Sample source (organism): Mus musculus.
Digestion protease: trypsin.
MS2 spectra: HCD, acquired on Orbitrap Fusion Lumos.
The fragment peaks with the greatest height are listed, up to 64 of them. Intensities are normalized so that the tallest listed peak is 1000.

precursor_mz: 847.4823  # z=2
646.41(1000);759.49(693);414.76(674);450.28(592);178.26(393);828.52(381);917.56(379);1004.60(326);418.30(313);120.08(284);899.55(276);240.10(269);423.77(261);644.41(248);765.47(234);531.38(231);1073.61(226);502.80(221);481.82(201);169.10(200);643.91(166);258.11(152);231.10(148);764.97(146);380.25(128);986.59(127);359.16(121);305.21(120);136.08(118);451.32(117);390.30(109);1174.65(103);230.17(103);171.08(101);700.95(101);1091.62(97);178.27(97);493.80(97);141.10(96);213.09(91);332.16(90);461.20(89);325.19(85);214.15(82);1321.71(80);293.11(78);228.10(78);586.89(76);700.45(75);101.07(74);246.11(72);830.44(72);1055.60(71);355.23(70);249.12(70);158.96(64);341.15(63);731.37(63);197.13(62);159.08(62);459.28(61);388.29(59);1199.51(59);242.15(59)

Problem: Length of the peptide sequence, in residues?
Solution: The peptide has 13 residues.

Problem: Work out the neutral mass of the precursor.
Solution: That works out to 1692.950 Da: (m/z − 1.00728) × 2.

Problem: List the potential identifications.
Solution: (tmtpro)-LLDISASSTEQIL
ID confidence: 99%

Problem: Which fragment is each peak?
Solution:
101.07: immonium Q
228.10: int(SAS-H2O)
246.11: int(SAS)
305.21: cleaved tag
341.15: int(TEQ-H2O)
355.23: y3-H2O
359.16: int(TEQ)
390.30: a1
418.30: b1
531.38: b2
646.41: b3
759.49: b4
828.52: b5-H2O
899.55: b6-H2O
917.56: b6
986.59: b7-H2O
1004.60: b7
1073.61: b8-H2O
1091.62: b8
1174.65: b9-H2O
1321.71: b10

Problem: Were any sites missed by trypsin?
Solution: No.

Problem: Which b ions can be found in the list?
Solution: b1, b2, b3, b4, b6, b7, b8 and b10.

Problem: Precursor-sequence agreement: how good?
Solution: m/z (calc) = 847.4808; error = +1.8 ppm.

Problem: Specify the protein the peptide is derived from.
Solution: Mitochondrial import inner membrane translocase subunit TIM44 (Timm44, O35857), residues 440 to 452.